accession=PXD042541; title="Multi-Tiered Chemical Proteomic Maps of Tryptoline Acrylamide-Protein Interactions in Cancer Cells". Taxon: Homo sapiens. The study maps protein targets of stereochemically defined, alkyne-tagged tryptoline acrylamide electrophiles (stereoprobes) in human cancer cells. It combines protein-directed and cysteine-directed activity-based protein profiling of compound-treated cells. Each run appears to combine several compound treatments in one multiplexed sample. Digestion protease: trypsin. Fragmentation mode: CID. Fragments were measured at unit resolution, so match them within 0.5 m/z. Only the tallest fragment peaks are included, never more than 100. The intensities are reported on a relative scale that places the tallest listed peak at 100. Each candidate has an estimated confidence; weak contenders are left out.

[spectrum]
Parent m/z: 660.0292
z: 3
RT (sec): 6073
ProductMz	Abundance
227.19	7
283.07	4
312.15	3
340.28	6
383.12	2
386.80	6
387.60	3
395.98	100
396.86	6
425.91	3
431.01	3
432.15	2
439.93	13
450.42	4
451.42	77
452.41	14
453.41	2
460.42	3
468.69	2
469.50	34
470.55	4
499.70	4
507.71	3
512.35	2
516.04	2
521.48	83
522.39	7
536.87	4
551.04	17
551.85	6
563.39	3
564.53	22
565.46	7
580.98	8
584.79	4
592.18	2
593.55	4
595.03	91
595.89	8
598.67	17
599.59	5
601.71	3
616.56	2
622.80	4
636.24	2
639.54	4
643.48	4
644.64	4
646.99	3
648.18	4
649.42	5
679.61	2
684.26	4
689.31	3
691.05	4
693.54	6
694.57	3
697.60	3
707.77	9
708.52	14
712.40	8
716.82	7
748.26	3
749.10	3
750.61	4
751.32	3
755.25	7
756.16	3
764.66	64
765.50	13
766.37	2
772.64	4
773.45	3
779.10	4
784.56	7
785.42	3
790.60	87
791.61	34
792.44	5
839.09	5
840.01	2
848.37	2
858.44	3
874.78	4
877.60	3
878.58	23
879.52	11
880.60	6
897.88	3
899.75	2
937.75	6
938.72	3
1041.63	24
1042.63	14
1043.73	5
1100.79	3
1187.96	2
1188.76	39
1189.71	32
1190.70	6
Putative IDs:
#1 [TMTpro]-ENC[Carbamidomethyl]GIYFPEIK[TMTpro] | very strong, 99%
Chemical formula: C78[13C]14H142N16[15N]4O25S
Monoisotopic mass: 1977.0527 Da
Mass error: +6.6 ppm
Share of listed intensity explained: 75%
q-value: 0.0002
Residues whose order the peaks leave open: E1-C3, G4-I5
Fragment assignments: y1+ = 451.42, y2+ = 564.53, y3+ = 693.54, y4+ = 790.60, y4++ = 395.98, y5+ = 937.75, y5++ = 469.50, y6+ = 1100.79, y6++ = 551.04, b3+ = 708.52, b5+ = 878.58, b5++ = 439.93, b6+ = 1041.63, b6++ = 521.48, b7+ = 1188.76, b7++ = 595.03, b10++ = 764.66, y4-H2O+ = 772.64, y7-H2O++ = 598.67, b9++ or y9-NH3++ = 707.77, y1+ M+1 = 452.41, y2+ M+1 = 565.46, y3+ M+1 = 694.57, y4+ M+1 = 791.61, b5+ M+1 = 879.52, y5+ M+1 = 938.72, b6+ M+1 = 1042.63, b7+ M+1 = 1189.71